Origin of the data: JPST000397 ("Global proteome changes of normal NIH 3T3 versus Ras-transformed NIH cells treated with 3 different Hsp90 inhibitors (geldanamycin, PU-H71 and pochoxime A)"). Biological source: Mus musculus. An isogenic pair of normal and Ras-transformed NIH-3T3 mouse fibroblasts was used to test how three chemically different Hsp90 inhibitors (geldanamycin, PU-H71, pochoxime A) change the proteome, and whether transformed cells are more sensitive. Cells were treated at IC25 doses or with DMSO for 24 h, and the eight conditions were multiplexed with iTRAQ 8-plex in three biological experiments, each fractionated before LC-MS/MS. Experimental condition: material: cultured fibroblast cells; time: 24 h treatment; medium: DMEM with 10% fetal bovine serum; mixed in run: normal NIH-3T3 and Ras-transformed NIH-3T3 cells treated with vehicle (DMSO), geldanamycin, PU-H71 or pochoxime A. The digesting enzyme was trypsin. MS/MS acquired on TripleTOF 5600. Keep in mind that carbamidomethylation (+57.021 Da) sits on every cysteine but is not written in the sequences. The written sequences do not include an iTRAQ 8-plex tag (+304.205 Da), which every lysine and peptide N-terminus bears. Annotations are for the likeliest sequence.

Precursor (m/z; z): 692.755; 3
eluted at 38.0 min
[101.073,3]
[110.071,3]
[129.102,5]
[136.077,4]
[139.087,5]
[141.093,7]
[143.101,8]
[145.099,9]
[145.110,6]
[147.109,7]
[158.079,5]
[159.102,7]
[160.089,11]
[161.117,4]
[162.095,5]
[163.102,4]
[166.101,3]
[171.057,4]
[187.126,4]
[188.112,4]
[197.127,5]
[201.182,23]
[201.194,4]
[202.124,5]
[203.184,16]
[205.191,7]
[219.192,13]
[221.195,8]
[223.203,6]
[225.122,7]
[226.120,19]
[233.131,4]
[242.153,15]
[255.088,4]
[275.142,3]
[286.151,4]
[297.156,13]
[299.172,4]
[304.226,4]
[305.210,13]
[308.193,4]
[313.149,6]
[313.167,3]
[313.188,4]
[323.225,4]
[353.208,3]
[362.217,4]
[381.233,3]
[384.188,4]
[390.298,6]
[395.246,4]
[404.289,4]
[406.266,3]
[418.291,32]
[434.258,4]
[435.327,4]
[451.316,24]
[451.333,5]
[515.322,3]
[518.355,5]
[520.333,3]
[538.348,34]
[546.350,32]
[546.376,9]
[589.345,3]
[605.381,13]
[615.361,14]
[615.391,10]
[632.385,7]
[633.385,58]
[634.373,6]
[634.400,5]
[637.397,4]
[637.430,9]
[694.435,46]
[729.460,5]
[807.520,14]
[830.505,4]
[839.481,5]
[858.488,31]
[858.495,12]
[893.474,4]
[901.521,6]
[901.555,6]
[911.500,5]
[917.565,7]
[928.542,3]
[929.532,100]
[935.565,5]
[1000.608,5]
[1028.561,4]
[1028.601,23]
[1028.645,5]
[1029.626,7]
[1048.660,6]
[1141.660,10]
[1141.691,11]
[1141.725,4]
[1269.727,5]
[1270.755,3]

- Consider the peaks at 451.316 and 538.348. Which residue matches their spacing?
  Gap 87.032: serine (S), residue mass 87.032.

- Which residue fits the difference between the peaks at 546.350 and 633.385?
  The gap amounts to 87.035; the matching residue is serine (S) at residue mass 87.032.

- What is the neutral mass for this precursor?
  The m/z less the proton mass (1.00728), all multiplied by 3, is 2075.243 Da.

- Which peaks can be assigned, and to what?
  - 451.316: y1 +K
- 538.348: y2 +S
- 694.435: y4 +GV
- 807.520: y5 +L
- 935.565: y6 +Q
- 1048.660: y7 +L
- 418.291: b1 +L
- 546.350: b2 +Q
- 633.385: b3 +S
- 858.495: b5 +PQ
- 929.532: b6 +A
- 1028.601: b7 +V
- 1141.691: b8 +L
- 1269.727: b9 +Q
- 520.333: y2-H2O
- 917.565: y6-H2O
- 390.298: a1
- 518.355: a2
- 605.381: a3
- 830.505: a5
- 1000.608: a7
- 226.120: int. PQ
- 297.156: int. PQA
- 299.172: int. QAV
- 313.149: int. QSP
- 384.188: int. SPQA
- 305.210: whole tag

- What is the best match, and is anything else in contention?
  LQSPQAVLQLGVSK (99%)

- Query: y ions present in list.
  y1, y2, y4, y5, y6 and y7.

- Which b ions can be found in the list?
  b1, b2, b3, b5, b6, b7, b8 and b9.

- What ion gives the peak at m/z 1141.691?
  The signal at m/z 1141.691 is annotated b8: the first 8 residues (LQSPQAVL), charge 1+.

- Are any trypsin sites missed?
  No.